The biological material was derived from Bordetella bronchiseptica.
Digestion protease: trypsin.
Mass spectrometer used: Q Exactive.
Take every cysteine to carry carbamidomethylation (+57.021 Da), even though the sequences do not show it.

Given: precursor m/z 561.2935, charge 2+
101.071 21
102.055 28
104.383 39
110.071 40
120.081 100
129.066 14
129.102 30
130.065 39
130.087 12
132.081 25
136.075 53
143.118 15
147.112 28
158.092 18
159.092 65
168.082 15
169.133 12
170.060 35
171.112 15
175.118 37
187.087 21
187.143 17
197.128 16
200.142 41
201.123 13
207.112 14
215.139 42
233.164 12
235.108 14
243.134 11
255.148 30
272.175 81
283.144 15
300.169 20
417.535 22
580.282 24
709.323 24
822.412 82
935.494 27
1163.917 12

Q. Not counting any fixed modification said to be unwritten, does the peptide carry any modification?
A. No, none.

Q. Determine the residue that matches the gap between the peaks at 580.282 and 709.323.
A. Difference 129.041, in line with glutamate (E) (residue mass 129.043).

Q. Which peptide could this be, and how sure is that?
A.
* WLLEANGYR | 99%

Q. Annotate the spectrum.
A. 102.055 (immonium E); 136.075 (immonium Y); 158.092 (y1-NH3); 159.092 (immonium W); 175.118 (y1); 272.175 (a2); 300.169 (b2); 580.282 (y5); 709.323 (y6); 822.412 (y7); 935.494 (y8)